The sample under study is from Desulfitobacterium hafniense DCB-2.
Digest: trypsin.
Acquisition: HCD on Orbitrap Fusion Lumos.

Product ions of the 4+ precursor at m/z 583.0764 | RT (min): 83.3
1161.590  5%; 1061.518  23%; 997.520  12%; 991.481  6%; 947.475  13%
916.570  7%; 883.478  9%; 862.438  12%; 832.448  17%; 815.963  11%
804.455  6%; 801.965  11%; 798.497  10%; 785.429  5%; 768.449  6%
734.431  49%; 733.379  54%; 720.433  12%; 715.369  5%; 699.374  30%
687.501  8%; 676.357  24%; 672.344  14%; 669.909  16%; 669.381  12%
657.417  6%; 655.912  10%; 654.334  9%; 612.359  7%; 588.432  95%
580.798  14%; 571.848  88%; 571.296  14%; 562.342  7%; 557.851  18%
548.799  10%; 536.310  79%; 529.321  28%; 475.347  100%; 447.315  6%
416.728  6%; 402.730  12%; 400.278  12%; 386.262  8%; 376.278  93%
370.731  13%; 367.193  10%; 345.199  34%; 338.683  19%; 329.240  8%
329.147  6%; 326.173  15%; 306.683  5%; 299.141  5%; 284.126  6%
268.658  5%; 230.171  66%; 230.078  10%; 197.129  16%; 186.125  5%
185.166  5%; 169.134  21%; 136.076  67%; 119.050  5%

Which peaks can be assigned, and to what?
Y immonium at 136.076, PV-CO internal at 169.134, PV internal at 197.129, whole tag at 230.171, y2^2+ at 268.658, PVE internal at 326.173, b1 at 345.199, y1 at 376.278, y2 at 536.310, b3 at 571.296, b6^2+ at 571.848, b4-H2O at 654.334, b8^2+ at 669.909, b4 at 672.344, y3 at 699.374, b9^2+ at 734.431, b5 at 785.429, PETLK[TMT6plex] internal at 798.497, b10^2+ at 815.963, y4 at 862.438, y5 at 991.481

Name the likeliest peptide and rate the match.
[TMT6plex]-DPETLK[TMT6plex]PVEYYC[Carbamidomethyl]K[TMT6plex], probability 99%